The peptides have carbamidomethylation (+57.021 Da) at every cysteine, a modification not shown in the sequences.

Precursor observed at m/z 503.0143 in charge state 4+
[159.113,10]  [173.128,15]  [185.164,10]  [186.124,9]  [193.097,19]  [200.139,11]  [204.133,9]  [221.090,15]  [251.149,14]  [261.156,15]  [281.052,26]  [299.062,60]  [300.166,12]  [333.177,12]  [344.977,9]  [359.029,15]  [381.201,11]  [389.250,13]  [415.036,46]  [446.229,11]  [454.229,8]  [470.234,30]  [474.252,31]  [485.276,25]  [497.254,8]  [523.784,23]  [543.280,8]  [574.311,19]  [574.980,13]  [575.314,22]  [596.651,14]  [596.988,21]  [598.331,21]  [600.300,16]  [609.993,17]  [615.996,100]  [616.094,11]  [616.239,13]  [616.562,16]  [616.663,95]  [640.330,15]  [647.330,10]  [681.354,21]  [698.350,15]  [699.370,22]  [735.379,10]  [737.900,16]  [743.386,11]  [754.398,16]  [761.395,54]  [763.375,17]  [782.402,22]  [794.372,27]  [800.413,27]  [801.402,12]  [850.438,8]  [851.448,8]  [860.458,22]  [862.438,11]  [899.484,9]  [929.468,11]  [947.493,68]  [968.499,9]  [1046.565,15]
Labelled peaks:
  193.097 a2
  221.090 b2
  333.177 y3
  381.201 y6^2
  470.234 y4
  474.252 y8^2
  523.784 y9^2
  574.311 y10^2
  596.988 y16^3
  598.331 y5
  615.996 y17^3
  681.354 y12^2
  737.900 y13^2
  743.386 y6-H2O
  761.395 y6
  860.458 y7
  862.438 b8
  947.493 y8
  1046.565 y9
Suggested sequence: YGGEKIDVTVSVYKHGEK
Certainty: secure
Modified residues: none
Formula: C90H141N23O29
Mass error: +0.8 ppm
Intensity explained: 40%
Bonds covered: 12 of 17
Taxon: Mus musculus
Neutral mass: 2008.028 Da

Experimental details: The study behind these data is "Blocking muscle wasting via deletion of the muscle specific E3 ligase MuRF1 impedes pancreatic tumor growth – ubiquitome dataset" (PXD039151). The biological material was derived from Mus musculus. The study asks whether the muscle-specific E3 ubiquitin ligase MuRF1 is required for muscle wasting caused by pancreatic cancer. Wild-type and MuRF1 knockout mice received orthotopic KPC pancreatic tumor cells or saline (sham), and tibialis anterior muscles were collected over tumor progression. This dataset covers the ubiquitinome, measured on pooled muscle samples per group. The sample: material: tibialis anterior muscle (pooled); extract: diGly (K-ε-GG) ubiquitin remnant peptide enrichment. The sample was digested using trypsin. How were the spectra acquired? On Orbitrap Fusion Lumos, using HCD.